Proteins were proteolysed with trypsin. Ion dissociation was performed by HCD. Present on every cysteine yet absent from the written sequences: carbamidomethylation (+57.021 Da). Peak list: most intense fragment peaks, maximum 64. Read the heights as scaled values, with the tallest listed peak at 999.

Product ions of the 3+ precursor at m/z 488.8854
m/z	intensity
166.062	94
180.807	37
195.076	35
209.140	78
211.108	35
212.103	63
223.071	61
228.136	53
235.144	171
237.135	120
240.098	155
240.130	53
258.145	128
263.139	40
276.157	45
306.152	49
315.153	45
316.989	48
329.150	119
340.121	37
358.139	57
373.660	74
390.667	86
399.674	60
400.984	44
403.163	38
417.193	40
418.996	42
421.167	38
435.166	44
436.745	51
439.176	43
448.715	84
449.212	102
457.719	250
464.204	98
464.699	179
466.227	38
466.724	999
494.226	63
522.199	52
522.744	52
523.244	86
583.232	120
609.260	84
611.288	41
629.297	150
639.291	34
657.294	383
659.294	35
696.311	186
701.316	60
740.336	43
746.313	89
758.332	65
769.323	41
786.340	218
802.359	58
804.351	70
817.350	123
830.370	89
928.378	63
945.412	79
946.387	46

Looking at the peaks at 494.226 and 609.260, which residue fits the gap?
The two peaks differ by 115.034; this matches aspartate (D), residue mass 115.027.

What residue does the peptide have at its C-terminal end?
K, that is, lysine.

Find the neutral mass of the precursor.
1463.634 Da, the result of (m/z minus 1.00728) times 3.

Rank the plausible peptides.
#1 EQYVQAHDSMEK	0.99

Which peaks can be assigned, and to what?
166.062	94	unknown
180.807	37	unknown
195.076	35	unknown
209.140	78	unknown
211.108	35	unknown
212.103	63	unknown
223.071	61	unknown
228.136	53	unknown
235.144	171	unknown
237.135	120	unknown
240.098	155	b2-H2O
240.130	53	unknown
258.145	128	y2-H2O
263.139	40	unknown
276.157	45	y2
306.152	49	unknown
315.153	45	unknown
316.989	48	unknown
329.150	119	unknown
340.121	37	unknown
358.139	57	unknown
373.660	74	y6++
390.667	86	unknown
399.674	60	unknown
400.984	44	unknown
403.163	38	b3-H2O
417.193	40	unknown
418.996	42	unknown
421.167	38	b3
435.166	44	unknown
436.745	51	unknown
439.176	43	unknown
448.715	84	unknown
449.212	102	unknown
457.719	250	unknown
464.204	98	y8-H2O++
464.699	179	y8-NH3++
466.227	38	unknown
466.724	999	unknown
494.226	63	y4
522.199	52	unknown
522.744	52	y9++
523.244	86	unknown
583.232	120	unknown
609.260	84	y5
611.288	41	unknown
629.297	150	unknown
639.291	34	unknown
657.294	383	unknown
659.294	35	y11-H2O++
696.311	186	unknown
701.316	60	b6-H2O
740.336	43	unknown
746.313	89	y6
758.332	65	unknown
769.323	41	unknown
786.340	218	unknown
802.359	58	unknown
804.351	70	unknown
817.350	123	y7
830.370	89	unknown
928.378	63	y8-NH3
945.412	79	y8
946.387	46	unknown